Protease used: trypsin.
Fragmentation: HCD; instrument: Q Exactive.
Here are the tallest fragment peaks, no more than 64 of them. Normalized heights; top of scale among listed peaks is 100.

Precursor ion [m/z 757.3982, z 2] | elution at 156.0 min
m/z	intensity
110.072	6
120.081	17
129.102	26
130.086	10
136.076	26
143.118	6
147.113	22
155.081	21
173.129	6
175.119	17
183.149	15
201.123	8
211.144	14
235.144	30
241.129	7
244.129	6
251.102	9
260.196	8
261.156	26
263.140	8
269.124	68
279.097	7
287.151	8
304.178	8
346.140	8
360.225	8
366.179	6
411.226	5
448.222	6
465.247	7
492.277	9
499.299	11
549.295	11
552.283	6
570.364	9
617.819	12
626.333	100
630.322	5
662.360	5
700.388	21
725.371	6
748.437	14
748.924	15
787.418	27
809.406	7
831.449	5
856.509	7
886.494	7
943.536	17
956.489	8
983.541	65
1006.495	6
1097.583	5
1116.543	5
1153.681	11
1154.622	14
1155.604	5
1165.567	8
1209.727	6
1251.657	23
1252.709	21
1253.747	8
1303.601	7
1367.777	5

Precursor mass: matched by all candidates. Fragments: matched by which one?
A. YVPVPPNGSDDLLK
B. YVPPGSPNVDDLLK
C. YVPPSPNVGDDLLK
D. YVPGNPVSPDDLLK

D, which is YVPGNPVSPDDLLK. The matched b and y ions number 6 for A, 6 for B, 6 for C and 12 for D.

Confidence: 99%
Fragment assignments: y12++ = 626.333, int. PGN = 269.124, y9 = 983.541, a2 = 235.144, y7 = 787.418, imm. Y = 136.076, y1-H2O = 129.102, y12 = 1251.657, y1 = 147.113, int. PG = 155.081, y6 = 700.388, y12-NH3++ = 617.819, y10++ = 549.295, y1-NH3 = 130.086, y9++ = 492.277, b2 = 263.140, y2 = 260.196, int. PGNPV = 465.247, y8 = 886.494, int. PGNP = 366.179, y10 = 1097.583